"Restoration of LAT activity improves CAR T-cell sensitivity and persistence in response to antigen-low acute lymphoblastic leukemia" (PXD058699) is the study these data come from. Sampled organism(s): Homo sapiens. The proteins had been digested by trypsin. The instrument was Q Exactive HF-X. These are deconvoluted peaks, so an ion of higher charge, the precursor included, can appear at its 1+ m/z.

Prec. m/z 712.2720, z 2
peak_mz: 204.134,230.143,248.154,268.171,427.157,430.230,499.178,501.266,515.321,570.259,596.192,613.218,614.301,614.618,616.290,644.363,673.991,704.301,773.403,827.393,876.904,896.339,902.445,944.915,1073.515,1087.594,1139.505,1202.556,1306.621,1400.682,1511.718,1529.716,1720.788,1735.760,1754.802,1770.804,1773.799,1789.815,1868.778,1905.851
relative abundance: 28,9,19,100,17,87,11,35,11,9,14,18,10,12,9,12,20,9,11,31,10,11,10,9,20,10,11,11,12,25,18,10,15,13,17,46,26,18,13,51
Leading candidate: DADS(ph)QNPDAPEGK - secure
Modifications: phosphorylation on S4
Elemental formula: C53H83N16O28P
Precursor error: -0.4 ppm
Neutral mass: 1422.529 Da
Stretches of unproven order: D1-Q5, N6-P7, P10-E11, G12-K13
Interpreted peaks:
y2 +GK	204.134
y4 +PE	430.230
y5 +A	501.266
y6 +D	616.290
y8 +NP	827.393
y11-H3PO4	1139.505
b5-H3PO4	499.178
b6-H3PO4	613.218
b9-H3PO4	896.339